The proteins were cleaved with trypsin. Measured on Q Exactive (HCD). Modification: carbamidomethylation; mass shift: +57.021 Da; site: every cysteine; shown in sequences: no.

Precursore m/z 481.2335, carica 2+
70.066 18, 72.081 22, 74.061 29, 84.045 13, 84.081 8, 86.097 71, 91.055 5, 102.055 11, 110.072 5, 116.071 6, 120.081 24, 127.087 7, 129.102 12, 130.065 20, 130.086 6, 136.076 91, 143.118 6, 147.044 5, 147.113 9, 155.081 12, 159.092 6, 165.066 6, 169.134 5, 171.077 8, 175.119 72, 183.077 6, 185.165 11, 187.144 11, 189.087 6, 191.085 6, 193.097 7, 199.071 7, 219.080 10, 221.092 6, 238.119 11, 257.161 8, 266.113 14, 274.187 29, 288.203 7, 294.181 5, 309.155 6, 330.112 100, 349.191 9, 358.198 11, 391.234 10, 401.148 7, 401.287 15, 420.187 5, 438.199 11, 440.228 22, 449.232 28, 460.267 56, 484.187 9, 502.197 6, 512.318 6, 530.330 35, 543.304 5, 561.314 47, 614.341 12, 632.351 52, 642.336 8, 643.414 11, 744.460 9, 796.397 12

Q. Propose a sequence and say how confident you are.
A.
- [Gln->pyro-Glu]-QAM[Oxidation]ATWVR, 0.99

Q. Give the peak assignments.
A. 72.08 = imm. V, 74.06 = imm. T, 84.05 = a1, 155.08 = a2, 159.09 = imm. W, 165.07 = b2-H2O, 175.12 = y1, 183.08 = b2, 191.09 = AM[Oxidation]-CO internal, 219.08 = AM[Oxidation] internal, 257.16 = y2-NH3, 266.11 = b3-CH4SO, 274.19 = y2, 330.11 = b3, 401.15 = b4, 438.20 = b5-CH4SO, 449.23 = precursor-CH4SO^2, 460.27 = y3, 484.19 = b5-H2O, 502.20 = b5, 543.30 = y4-H2O, 561.31 = y4, 614.34 = y5-H2O, 632.35 = y5

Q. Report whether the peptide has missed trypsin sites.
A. Count: 0.